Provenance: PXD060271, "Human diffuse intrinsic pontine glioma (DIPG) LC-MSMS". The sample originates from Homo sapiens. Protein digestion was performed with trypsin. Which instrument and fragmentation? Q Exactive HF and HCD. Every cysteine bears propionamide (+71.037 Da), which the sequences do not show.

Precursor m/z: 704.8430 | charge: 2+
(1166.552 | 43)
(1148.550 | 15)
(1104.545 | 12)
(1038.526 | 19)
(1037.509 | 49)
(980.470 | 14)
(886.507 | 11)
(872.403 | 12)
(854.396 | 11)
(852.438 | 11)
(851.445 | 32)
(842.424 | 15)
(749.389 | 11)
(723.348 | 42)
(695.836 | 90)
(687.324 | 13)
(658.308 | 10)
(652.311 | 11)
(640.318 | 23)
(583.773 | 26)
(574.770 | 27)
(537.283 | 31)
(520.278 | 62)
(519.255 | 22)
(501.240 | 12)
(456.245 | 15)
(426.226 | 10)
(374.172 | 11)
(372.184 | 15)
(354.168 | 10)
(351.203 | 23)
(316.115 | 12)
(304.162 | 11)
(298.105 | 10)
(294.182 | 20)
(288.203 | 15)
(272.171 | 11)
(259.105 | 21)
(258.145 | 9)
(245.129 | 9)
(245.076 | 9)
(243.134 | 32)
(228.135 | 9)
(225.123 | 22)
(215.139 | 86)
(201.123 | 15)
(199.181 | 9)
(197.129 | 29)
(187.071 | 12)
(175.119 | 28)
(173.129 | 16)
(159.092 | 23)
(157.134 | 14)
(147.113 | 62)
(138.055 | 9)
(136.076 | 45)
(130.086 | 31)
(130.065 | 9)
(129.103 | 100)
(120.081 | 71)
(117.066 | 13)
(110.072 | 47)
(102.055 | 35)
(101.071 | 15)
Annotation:
101.071  imm(Q)
102.055  imm(E)
129.103  y1-H2O
130.086  y1-NH3
147.113  y1
215.139  a2
225.123  b2-H2O
243.134  b2
298.105  int EEG-H2O
316.115  int EEG
354.168  b3-H2O
372.184  b3
519.255  y9²⁺
574.770  y10-H2O²⁺
583.773  y10²⁺
658.308  b6
695.836  precursor-H2O²⁺
852.438  y7
1037.509  y9
1148.550  y10-H2O
1166.552  y10
Peptide candidates:
1) IEEGQTLM[Oxidation]ICGK, 0.90
PTMs: oxidation on M8 | Monoisotopic mass: 1407.6738 Da | Precursor mass error: -1.7 ppm | Bond coverage: 5 of 11 | Protein: DNA repair and recombination protein RAD54B (RAD54B, Q9Y620) | Protein positions: 178-189 | Species: Homo sapiens | Precursor neutral mass: 1407.671 Da